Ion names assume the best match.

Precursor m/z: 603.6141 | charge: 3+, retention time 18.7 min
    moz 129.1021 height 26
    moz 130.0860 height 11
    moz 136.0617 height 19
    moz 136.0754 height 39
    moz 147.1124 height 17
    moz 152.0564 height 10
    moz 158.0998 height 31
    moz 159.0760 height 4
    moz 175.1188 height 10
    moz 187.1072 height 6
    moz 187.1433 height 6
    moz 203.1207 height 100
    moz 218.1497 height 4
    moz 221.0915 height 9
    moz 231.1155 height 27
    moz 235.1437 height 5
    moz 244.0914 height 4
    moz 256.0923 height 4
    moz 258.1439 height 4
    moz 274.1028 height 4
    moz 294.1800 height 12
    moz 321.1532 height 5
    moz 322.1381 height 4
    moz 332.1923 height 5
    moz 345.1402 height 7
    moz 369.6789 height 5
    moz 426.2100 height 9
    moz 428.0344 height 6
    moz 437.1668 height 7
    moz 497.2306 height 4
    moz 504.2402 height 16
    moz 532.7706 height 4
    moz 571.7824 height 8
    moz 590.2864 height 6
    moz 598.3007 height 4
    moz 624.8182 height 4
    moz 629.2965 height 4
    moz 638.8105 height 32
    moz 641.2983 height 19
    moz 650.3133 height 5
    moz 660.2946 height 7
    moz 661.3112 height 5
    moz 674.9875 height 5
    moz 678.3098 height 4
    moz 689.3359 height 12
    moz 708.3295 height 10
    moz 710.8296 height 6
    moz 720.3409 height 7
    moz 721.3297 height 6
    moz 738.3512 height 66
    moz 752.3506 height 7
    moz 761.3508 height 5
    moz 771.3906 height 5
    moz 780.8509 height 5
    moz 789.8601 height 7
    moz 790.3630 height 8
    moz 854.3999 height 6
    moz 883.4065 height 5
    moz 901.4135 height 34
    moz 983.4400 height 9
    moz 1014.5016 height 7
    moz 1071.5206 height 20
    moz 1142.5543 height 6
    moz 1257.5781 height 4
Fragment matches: y1-H2O 129.10, y1-NH3 130.09, Imm-Y 136.08, y1 147.11, int(GT) 159.08, a2 203.12, y2 218.15, int(YG) 221.09, b2 231.12, int(DAG) 244.09, int(GTD-H2O) 256.09, int(GTD) 274.10, y6(2+) 321.15, int(YGT) 322.14, y3 332.19, int(GTDA) 345.14, y7(2+) 369.68, int(YGTD) 437.17, y5 504.24, y11(2+) 571.78, y12(2+) 629.30, y6 641.30, y14(2+) 708.33, y7-H2O 720.34, y7-NH3 721.33, y7 738.35, y15-H2O(2+) 780.85, y15(2+) 789.86, y15(2+) M+1 790.36, y8-H2O 883.41, y8 901.41, y9 1014.50, y10 1071.52, y11 1142.55, y12 1257.58
Peptide call: MVYGTDAGIYPHGDNAK (0.99)
Modifications: none
Share of listed intensity explained: 67%
Bond coverage: 13 of 16
Protein: L-lysine/L-arginine carboxypeptidase (CCNA_02754, A0A0H3CAM5)
Protein's organism: Caulobacter vibrioides

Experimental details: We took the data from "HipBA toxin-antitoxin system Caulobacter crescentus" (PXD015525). The sample was obtained from Caulobacter vibrioides NA1000. The study examines three hipBA toxin-antitoxin modules in Caulobacter crescentus and their role in antibiotic persistence and phosphorylation of aminoacyl-tRNA synthetases. These runs are an initial phosphoproteome of unstressed wild-type NA1000 in exponential growth, analysed as strong cation exchange fractions enriched for phosphopeptides. Conditions of this sample: strain: NA1000; material: cells; genotype: wild type; time: exponential phase; medium: PYE; extract: SCX fraction, IMAC phosphopeptide enrichment. Digestion enzyme: trypsin. The peptide ions were fragmented by HCD; the mass spectrometer was Q Exactive.